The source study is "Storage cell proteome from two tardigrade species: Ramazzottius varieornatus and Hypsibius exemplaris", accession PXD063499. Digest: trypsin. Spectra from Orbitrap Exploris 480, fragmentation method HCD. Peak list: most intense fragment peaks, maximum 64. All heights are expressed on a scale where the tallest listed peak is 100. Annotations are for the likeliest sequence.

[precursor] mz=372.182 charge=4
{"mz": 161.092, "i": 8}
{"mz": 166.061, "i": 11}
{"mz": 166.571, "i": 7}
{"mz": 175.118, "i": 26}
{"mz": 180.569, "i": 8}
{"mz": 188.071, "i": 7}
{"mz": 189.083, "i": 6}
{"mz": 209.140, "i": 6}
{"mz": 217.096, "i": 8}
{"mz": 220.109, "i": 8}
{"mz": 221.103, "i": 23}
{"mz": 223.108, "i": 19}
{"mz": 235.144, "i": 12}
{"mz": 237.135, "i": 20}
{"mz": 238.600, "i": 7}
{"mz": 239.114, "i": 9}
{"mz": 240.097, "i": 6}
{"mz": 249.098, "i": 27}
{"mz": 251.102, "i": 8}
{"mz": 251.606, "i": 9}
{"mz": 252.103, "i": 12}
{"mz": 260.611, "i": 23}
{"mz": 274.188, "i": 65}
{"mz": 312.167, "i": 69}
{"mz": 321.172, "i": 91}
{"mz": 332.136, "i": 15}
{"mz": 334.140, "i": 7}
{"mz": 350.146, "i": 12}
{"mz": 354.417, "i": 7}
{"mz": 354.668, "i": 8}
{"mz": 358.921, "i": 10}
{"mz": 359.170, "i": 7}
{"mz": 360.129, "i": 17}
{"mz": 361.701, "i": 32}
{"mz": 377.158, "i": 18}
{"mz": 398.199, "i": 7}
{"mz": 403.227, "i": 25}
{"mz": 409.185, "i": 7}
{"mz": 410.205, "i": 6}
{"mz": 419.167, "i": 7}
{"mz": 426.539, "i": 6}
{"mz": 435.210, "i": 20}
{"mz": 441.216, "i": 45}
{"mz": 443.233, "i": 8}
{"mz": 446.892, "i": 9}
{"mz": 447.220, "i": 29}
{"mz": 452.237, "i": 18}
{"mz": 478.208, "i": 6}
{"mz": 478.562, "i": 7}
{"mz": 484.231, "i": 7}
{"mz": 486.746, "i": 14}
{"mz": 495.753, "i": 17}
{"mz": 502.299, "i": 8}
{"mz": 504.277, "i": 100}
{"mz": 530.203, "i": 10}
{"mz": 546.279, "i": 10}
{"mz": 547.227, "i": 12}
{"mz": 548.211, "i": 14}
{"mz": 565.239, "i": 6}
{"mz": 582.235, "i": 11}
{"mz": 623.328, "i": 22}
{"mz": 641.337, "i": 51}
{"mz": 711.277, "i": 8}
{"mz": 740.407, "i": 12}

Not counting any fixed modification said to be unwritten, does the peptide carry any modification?
None.

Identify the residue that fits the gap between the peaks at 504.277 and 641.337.
For a gap of 137.060, the match is histidine (H), with residue mass 137.059.

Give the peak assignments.
  175.118 y1+
  189.083 b3-H2O++
  209.140 int. VH-CO
  221.103 int. HT-H2O
  223.108 int. SY-CO
  237.135 int. VH
  239.114 int. HT
  240.097 b2-H2O+
  251.102 int. SY
  274.188 y2+
  312.167 y5-H2O++
  321.172 y5++
  361.701 y6-H2O++
  377.158 b3-H2O+
  403.227 y3+
  410.205 y10+++
  443.233 y7-H2O++
  452.237 y7++
  478.208 b4-H2O+
  486.746 y8-H2O++
  495.753 y8++
  504.277 y4+
  546.279 y9++
  565.239 b5-H2O+
  623.328 y5-H2O+
  641.337 y5+
  740.407 y6+

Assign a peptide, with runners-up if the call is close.
EQHTSYVHTEVR
Certainty: high
Competing matches: -